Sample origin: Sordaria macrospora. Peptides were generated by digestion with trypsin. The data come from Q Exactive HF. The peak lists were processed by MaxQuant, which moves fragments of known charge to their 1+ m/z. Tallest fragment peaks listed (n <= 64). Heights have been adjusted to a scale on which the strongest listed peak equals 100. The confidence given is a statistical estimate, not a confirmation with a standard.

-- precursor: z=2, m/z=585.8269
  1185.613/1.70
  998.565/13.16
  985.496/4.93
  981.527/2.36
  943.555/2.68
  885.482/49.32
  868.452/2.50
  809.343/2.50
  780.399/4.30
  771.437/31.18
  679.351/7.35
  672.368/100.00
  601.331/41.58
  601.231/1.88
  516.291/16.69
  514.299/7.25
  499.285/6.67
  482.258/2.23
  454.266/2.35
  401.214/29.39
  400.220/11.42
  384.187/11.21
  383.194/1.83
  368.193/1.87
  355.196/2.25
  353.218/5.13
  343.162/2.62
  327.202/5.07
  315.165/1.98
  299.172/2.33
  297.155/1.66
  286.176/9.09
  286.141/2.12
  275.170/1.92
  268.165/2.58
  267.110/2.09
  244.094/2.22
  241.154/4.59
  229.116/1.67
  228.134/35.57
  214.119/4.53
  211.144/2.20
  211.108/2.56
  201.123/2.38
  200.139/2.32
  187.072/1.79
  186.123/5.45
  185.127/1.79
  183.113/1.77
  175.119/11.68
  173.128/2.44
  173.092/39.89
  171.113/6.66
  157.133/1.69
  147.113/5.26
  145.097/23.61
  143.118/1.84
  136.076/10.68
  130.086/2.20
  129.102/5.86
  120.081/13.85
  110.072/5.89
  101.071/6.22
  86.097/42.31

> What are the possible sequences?
TALNVASIPER
How sure: firm
Also possible: none close

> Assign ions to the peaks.
L/I immonium (86.097), VA-CO internal (143.118), a2 (145.097), AL-CO internal (157.133), VA internal (171.113), b2 (173.092), SI-CO internal (173.128), y1 (175.119), SI-H2O internal (183.113), AL internal (185.127), NV-CO internal (186.123), LN-CO internal (200.139), SI internal (201.123), IP internal (211.144), NV internal (214.119), LN internal (228.134), b3-H2O (268.165), b3 (286.176), ALN internal (299.172), LNV internal (327.202), b4-NH3 (383.194), y3-NH3 (384.187), b4 (400.220), y3 (401.214), b5-NH3 (482.258), b5 (499.285), y4 (514.299), y5 (601.331), y6 (672.368), y7 (771.437), y8-NH3 (868.452), y8 (885.482), y9 (998.565)

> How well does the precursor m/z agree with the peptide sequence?
Theoretical m/z 585.8275; mass error -1.0 ppm.

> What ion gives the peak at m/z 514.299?
The signal at m/z 514.299 corresponds to y4, namely the last 4 residues (IPER), charge 1+.

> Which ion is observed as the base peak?
m/z: 672.368 | Ion: y6 | Description: the last 6 residues (ASIPER), charge 1+

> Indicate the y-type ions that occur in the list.
y1, y3, y4, y5, y6, y7, y8 and y9.